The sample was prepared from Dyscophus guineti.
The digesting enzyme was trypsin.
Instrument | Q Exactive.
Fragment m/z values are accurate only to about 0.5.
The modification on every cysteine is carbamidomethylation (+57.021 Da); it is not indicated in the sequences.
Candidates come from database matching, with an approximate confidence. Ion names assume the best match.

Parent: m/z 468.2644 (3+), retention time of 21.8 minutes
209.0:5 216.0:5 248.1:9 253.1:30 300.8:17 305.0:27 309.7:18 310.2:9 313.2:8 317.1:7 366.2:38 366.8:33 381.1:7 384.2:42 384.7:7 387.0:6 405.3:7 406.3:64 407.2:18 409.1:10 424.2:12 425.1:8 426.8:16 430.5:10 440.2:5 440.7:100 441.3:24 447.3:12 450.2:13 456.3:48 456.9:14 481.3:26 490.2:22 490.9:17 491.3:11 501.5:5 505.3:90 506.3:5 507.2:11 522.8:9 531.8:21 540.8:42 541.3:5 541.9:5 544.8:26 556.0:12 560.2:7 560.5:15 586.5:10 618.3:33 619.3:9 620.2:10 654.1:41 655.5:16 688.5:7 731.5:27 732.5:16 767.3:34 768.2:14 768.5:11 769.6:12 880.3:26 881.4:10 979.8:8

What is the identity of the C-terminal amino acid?
The residue is lysine (K).

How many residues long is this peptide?
13 residues long.

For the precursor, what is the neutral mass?
That works out to 1401.771 Da: (m/z − 1.00728) × 3.

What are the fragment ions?
209.0 = b2-H2O | 248.1 = y2 | 253.1 = y5^2+ | 305.0 = y3 | 309.7 = y6^2+ | 366.2 = y7^2+ | 384.2 = b7-H2O^2+ | 406.3 = y4 | 407.2 = y4 isotope | 424.2 = b4-H2O | 440.7 = b8-H2O^2+ | 450.2 = b8^2+ | 481.3 = y9^2+ | 505.3 = y5 | 506.3 = y5 isotope | 540.8 = b10-H2O^2+ | 618.3 = y6 | 619.3 = y6 isotope | 731.5 = y7 | 732.5 = y7 isotope

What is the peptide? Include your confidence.
1) EPSKTELLVTGTK [very high]

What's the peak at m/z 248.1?
Ion: y2. m/z: 248.1. Corresponds to the last 2 residues (TK), charge 1+.